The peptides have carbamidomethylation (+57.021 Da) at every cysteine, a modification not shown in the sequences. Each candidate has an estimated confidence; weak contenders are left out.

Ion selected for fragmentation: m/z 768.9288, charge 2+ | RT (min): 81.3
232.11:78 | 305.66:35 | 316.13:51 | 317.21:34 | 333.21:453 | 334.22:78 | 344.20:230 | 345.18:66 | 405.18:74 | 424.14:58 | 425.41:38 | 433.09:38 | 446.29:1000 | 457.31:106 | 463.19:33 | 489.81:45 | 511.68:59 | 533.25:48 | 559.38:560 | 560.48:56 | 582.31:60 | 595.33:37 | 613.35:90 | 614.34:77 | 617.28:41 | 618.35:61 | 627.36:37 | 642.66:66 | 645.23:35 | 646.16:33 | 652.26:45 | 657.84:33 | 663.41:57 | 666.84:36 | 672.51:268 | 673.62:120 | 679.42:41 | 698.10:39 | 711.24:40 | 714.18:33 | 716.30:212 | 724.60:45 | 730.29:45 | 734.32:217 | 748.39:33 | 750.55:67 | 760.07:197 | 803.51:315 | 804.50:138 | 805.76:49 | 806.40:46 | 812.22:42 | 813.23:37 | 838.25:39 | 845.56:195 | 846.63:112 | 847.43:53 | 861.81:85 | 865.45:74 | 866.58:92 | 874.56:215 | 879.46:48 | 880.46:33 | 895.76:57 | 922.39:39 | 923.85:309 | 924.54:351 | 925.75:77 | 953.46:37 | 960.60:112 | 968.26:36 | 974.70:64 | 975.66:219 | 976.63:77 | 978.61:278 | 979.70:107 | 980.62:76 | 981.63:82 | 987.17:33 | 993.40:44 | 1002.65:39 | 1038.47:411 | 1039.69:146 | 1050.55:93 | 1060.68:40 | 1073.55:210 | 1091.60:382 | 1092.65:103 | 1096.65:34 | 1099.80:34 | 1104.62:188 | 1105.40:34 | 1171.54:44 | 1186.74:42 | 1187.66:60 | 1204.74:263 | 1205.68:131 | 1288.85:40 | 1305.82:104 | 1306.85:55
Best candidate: VSFVETAMLLITGR [99%]
Formula: C69H117N17O20S | Error: +3.2 ppm | Explained intensity: 56% | Bond coverage: 10 of 13 | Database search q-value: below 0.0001 | From protein: Citrate synthase (gltA, U1EUP5) | Protein positions: 82-95 | Precursor neutral mass: 1535.843 Da | Order taken from the database: V1-F3, G13-R14
Peak assignments: 232.11 (y2), 333.21 (y3), 446.29 (y4), 559.38 (y5), 672.51 (y6), 803.51 (y7), 874.56 (y8), 975.66 (y9), 1104.62 (y10), 334.22 (b3), 663.41 (b6), 734.32 (b7), 865.45 (b8), 978.61 (b9), 1091.60 (b10), 1204.74 (b11), 1305.82 (b12), 716.30 (b7-18), 960.60 (b9-18), 1073.55 (b10-18), 405.18 (a4), 760.07 (precursor-18^2), 560.48 (y5 13C), 673.62 (y6 13C), 804.50 (y7 13C), 976.63 (y9 13C), 979.70 (b9 13C), 1092.65 (b10 13C), 1205.68 (b11 13C), 1306.85 (b12 13C)

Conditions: The sample was sourced from Cutibacterium granulosum DSM 20700. Proteins were proteolysed with trypsin. Fragmentation: CID; instrument: Orbitrap Fusion Lumos. Fragment m/z values are accurate only to about 0.5.